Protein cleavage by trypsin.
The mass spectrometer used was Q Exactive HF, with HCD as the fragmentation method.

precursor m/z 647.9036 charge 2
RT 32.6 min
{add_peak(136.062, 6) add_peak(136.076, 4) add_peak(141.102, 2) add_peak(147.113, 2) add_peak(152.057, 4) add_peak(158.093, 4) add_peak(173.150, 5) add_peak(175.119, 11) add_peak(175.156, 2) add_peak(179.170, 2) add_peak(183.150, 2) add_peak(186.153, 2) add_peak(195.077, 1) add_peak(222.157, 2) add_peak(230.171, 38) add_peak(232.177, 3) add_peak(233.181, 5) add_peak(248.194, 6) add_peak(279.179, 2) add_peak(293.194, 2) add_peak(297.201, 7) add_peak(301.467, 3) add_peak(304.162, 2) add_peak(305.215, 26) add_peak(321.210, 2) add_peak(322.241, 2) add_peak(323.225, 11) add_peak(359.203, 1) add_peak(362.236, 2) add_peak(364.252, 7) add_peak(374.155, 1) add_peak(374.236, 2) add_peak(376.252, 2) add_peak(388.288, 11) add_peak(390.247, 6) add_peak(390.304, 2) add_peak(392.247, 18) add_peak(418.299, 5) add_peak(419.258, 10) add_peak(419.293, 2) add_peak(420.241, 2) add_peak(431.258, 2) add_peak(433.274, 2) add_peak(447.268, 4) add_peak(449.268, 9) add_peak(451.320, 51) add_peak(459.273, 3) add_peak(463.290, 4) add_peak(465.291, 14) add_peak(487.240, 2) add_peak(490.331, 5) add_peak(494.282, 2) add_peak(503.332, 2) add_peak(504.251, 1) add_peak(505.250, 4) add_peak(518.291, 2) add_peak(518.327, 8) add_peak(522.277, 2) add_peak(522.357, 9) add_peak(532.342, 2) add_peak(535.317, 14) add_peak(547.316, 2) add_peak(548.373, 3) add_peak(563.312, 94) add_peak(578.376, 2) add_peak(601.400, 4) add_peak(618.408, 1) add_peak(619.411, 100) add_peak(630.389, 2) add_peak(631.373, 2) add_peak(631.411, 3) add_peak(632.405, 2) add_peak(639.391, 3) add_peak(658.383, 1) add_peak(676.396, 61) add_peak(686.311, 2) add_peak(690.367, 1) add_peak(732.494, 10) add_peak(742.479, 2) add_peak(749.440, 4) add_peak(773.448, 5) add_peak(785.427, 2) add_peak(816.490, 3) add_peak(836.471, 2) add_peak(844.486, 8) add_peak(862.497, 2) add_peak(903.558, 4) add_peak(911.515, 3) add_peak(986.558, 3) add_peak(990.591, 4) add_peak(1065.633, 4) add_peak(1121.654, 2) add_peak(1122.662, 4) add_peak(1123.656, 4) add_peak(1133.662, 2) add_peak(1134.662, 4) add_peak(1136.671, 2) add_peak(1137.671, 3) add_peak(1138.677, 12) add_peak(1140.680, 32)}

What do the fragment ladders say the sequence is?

The neutral mass is 1293.793 Da for the 2+ precursor at m/z 647.9036.

Start at 19.018 (water plus a proton) and follow the y series from the C-terminus:
y1 451.320: +432.302 = K(+304.21)
y2 522.357: +71.037 = A
y3 619.411: +97.054 = P
y4 732.494: +113.083 = L/I
y6 903.558: +171.064 = a gap, perhaps G + N
Going from the last y ion to the whole peptide (MH+): 391.24 = S with the terminal +304.21

b fragments, read from the N-terminus, starting with one proton (1.007):
b1 392.247: +391.240 = S with the terminal +304.21
b2 449.268: +57.021 = G
b3 563.312: +114.044 = N
b4 676.396: +113.084 = L/I
b5 773.448: +97.052 = P
b6 844.486: +71.038 = A
How far from the last b ion to MH+ minus water? 432.30 = K(+304.21)

Record: peptide [+304.2071]-SGNLPAK[+304.2071], matched; mass 1293.790 Da, calculated. These steps cannot tell L from I.

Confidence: confident
Fragment annotation:
305.215 whole tag
364.252 a1
392.247 b1
431.258 b2-H2O
449.268 b2
451.320 y1
522.357 y2
535.317 a3
563.312 b3
601.400 y3-H2O
619.411 y3
639.391 p-NH3^2
658.383 b4-H2O
676.396 b4
732.494 y4
773.448 b5
816.490 a6
844.486 b6
903.558 y6